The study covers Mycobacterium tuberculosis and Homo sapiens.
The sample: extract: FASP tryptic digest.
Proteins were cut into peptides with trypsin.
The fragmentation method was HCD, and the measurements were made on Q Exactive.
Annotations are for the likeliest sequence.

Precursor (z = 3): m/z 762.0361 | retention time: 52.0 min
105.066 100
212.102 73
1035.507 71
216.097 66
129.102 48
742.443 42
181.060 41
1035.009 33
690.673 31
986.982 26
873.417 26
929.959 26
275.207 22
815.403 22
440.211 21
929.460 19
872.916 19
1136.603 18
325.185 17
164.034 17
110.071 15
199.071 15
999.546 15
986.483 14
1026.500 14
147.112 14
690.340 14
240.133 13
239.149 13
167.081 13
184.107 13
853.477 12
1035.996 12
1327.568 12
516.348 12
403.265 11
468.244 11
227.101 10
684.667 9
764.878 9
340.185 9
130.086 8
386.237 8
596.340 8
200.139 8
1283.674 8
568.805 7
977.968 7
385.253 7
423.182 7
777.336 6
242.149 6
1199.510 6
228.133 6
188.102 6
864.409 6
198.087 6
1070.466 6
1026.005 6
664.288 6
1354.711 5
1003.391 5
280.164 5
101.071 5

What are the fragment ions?
  1035.507 y17++ iso1
  216.097 b2
  129.102 y1-H2O
  742.443 y6
  1035.009 y17++
  690.673 y17+++ iso1
  986.982 y16++ iso1
  873.417 y14++ iso1
  929.959 y15++ iso1
  275.207 y2
  815.403 y13++
  440.211 internal PNLD
  929.460 y15++
  872.916 y14++
  1136.603 y9
  325.185 internal PNL
  110.071 imm H
  199.071 b2-NH3
  999.546 y8
  986.483 y16++
  1026.500 y17-NH3++
  147.112 y1
  690.340 y17+++
  853.477 y7-NH3
  516.348 y4
  403.265 y3
  468.244 internal QPEL
  764.878 y12++
  340.185 internal PEL
  130.086 y1-NH3
  386.237 y3-NH3
  596.340 internal PELQK
  1283.674 y10
  568.805 y9++
  977.968 y16-NH3++
  385.253 y3-H2O
  188.102 a2
  864.409 y14-NH3++
  198.087 b2-H2O
  1026.005 y17-H2O++
  1354.711 y11
  101.071 imm Q

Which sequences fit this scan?
SQPNLDTC[+71.0371]AFHEQPELQKK, probability 0.90